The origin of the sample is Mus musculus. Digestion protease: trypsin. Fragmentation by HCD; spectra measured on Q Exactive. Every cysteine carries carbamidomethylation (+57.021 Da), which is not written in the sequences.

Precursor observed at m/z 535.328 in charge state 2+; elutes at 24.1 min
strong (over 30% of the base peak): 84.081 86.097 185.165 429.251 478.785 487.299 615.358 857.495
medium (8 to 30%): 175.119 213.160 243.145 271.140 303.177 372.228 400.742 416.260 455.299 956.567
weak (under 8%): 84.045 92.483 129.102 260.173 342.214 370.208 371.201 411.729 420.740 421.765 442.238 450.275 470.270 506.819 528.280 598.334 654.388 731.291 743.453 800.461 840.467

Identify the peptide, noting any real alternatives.
IVK[+114.0429]QALQR [99%]

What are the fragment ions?
84.045: immonium Q-NH3; 86.097: immonium L/I; 175.119: y_1; 185.165: a_2; 213.160: b_2; 303.177: y_2; 342.214: int(VK[+114.0429]); 371.201: int(K[+114.0429]Q); 416.260: y_3; 420.740: y_6-NH3++; 429.251: y_6++; 442.238: int(K[+114.0429]QA); 455.299: b_3; 470.270: y_4-NH3; 478.785: y_7++; 487.299: y_4; 598.334: y_5-NH3; 615.358: y_5; 654.388: b_5; 840.467: y_6-NH3; 857.495: y_6; 956.567: y_7

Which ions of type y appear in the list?
y1, y2, y3, y4, y5, y6 and y7.

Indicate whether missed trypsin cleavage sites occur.
No.